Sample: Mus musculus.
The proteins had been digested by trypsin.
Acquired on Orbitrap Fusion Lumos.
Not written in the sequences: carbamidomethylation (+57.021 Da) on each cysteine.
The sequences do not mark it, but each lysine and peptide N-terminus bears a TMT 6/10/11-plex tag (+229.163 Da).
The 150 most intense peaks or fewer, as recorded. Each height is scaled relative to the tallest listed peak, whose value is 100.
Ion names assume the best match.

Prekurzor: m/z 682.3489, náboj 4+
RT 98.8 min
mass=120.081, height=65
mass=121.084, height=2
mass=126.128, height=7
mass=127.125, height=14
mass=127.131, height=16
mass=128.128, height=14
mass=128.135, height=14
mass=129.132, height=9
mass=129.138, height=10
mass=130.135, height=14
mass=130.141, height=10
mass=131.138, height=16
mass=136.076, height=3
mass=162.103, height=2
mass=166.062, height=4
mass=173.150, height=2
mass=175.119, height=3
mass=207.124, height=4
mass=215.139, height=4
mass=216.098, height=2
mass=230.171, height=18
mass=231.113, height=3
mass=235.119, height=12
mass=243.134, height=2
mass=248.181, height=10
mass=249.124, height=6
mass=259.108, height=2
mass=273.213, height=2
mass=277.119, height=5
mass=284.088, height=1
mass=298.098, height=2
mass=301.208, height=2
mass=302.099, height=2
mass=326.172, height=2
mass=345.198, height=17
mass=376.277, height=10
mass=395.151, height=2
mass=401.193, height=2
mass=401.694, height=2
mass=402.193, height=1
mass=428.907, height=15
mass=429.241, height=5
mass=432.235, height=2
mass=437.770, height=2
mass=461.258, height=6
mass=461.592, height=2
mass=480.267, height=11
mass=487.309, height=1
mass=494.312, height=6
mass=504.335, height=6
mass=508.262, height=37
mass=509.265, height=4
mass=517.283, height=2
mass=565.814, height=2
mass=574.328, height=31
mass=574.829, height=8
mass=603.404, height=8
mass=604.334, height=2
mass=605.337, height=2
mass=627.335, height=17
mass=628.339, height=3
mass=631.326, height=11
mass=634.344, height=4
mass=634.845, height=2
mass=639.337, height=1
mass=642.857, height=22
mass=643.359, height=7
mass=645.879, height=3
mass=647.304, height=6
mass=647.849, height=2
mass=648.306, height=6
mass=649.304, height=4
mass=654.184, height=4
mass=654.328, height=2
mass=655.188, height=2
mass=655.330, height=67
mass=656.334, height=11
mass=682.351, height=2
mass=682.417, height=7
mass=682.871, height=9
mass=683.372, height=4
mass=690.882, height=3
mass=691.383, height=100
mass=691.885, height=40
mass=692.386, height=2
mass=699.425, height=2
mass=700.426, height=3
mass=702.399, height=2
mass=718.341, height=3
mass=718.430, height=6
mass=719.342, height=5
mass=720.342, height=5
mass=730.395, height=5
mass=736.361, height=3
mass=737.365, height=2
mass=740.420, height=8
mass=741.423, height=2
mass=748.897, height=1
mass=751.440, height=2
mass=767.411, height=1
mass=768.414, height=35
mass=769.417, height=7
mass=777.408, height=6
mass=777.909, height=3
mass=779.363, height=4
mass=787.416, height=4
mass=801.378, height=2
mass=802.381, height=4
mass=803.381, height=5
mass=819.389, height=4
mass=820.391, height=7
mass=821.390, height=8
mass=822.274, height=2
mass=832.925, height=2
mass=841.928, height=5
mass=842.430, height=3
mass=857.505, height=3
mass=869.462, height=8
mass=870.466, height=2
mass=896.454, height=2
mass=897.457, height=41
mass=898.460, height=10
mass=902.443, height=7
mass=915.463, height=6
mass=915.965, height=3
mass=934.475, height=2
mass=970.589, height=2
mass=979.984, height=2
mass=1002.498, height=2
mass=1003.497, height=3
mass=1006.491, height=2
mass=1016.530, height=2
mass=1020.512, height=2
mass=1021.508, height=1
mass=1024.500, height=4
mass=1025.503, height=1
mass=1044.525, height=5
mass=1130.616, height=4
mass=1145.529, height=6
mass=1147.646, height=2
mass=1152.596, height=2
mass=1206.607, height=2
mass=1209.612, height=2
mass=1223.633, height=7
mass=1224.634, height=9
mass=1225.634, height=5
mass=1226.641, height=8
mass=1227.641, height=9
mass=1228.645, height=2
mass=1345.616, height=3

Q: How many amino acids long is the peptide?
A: A total of 18 residues.

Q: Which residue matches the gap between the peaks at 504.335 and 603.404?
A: Observed 99.069, residue mass 99.068, matched to valine (V).

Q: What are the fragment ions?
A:
376.277	y1+
504.335	y2+
603.404	y3+
718.430	y4+
437.770	y5++
494.312	y6++
1147.646	y7+
574.328	y7++
642.857	y8++
428.907	y8+++
691.383	y9++
461.258	y9+++
748.897	y10++
777.408	y11++
841.928	y12++
915.463	y13++
979.984	y14++
345.198	b1+
508.262	b2+
655.330	b3+
768.414	b4+
897.457	b5+
1044.525	b6+
1345.616	b9+
487.309	y2-NH3+
700.426	y4-H2O+
857.505	y5-NH3+
970.589	y6-NH3+
1130.616	y7-NH3+
565.814	y7-NH3++
634.344	y8-NH3++
832.925	y12-H2O++
480.267	a2+
627.335	a3+
740.420	a4+
869.462	a5+
1016.530	a6+
682.351	precursor++++
207.124	internal-PH-CO
215.139	internal-LE-CO
235.119	internal-PH
243.134	internal-LE
249.124	internal-EF-CO
259.108	internal-EF-H2O
277.119	internal-EF
284.088	internal-EGD-H2O
298.098	internal-HC
302.099	internal-EGD
395.151	internal-PHC
779.363	internal-PHCLRD
120.081	imm(F)
136.076	imm(Y)
230.171	whole tag
126.128	reporter ion
127.125	reporter ion
127.131	reporter ion
128.128	reporter ion
128.135	reporter ion
129.132	reporter ion
129.138	reporter ion
130.135	reporter ion
130.141	reporter ion
131.138	reporter ion
121.084	imm(F) isotope
429.241	y8+++ isotope
461.592	y9+++ isotope
509.265	b2+ isotope
574.829	y7++ isotope
628.339	a3+ isotope
634.845	y8-NH3++ isotope
643.359	y8++ isotope
656.334	b3+ isotope
691.885	y9++ isotope
692.386	y9++ 2nd isotope
741.423	a4+ isotope
769.417	b4+ isotope
777.909	y11++ isotope
842.430	y12++ isotope
870.466	a5+ isotope
898.460	b5+ isotope
915.965	y13++ isotope

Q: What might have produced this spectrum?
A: {"DYFLEFEGDPHCLRDVQK": "99%"}